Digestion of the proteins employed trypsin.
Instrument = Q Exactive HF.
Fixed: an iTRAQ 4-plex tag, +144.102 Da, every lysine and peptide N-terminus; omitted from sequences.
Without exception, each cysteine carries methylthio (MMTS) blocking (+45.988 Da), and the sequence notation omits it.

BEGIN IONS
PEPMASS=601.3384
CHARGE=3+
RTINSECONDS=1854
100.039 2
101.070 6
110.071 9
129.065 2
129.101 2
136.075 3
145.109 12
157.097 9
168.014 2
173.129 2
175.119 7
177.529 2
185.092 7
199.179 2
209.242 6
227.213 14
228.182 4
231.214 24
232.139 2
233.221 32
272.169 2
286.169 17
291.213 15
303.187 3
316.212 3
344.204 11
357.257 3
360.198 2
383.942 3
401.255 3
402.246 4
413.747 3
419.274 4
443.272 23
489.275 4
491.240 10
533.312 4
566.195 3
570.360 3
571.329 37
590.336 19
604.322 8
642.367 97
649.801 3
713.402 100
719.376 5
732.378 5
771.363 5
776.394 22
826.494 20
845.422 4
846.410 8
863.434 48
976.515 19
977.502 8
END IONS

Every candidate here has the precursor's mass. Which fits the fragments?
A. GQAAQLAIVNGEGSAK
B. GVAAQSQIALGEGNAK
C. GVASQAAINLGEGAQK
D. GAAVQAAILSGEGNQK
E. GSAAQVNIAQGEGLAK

Answer: D

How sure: 0.99
Peak identities: 101.070 is imm(Q) | 145.109 is whole tag | 291.213 is y1 | 316.212 is a3 | 344.204 is b3 | 360.198 is y5++ | 402.246 is y2-NH3 | 419.274 is y2 | 443.272 is b4 | 533.312 is y3 | 571.329 is b5 | 590.336 is y4 | 642.367 is b6 | 713.402 is b7 | 719.376 is y5 | 776.394 is y6 | 826.494 is b8 | 845.422 is y7-H2O | 846.410 is y7-NH3 | 863.434 is y7 | 976.515 is y8